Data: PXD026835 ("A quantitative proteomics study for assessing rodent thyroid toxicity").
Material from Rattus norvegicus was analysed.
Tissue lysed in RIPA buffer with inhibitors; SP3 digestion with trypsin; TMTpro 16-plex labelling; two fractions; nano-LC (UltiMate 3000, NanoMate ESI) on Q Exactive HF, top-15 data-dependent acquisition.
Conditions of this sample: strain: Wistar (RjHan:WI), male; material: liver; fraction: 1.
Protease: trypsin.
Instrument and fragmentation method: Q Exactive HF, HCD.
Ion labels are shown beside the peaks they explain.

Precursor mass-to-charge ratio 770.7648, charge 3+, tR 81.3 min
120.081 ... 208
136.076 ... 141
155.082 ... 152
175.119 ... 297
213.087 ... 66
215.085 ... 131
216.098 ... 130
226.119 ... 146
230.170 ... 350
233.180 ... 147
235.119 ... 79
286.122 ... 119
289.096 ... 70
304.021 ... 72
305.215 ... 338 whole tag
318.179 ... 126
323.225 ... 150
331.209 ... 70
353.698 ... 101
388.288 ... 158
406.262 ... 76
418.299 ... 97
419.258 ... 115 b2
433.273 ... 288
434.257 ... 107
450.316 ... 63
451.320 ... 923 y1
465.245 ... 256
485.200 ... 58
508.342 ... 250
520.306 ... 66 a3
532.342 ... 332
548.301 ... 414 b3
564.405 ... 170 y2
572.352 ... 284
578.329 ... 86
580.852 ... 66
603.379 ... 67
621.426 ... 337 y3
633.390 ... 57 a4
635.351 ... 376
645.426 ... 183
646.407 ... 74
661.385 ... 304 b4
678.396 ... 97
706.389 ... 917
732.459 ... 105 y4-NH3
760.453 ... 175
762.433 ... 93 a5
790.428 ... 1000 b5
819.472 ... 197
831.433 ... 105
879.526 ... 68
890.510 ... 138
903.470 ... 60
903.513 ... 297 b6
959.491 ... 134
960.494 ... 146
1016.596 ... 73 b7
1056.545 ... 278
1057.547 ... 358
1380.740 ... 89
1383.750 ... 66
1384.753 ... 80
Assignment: [+304.2071]-GGEIEILTNTDNQGIK[+304.2071]
ID confidence: 0.99
Calculated monoisotopic mass: 2309.2724 Da
Precursor error: +0.1 ppm
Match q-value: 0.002
From protein: IQ motif containing GTPase activating protein 2 (Iqgap2, A0A8I6AM38)
Residues: 857-872
Species: Rattus norvegicus
Observed mass: 2309.273 Da
Residues the ladder does not order: G1-G2, T8-Q13
Likely also present: [+304.2071]-C[+57.0215]IGAIAMTEPGAGSDLQGVR/3 at m/z 769.73, with 175.119 [y1]; 331.209 [y3]; 572.352 [y5]; 578.329 [b2]; 635.351 [b3]; 706.389 [b4]; 819.472 [b5]; 831.433 [y8]; 890.510 [b6]; 959.491 [y10]; 1056.545 [y11]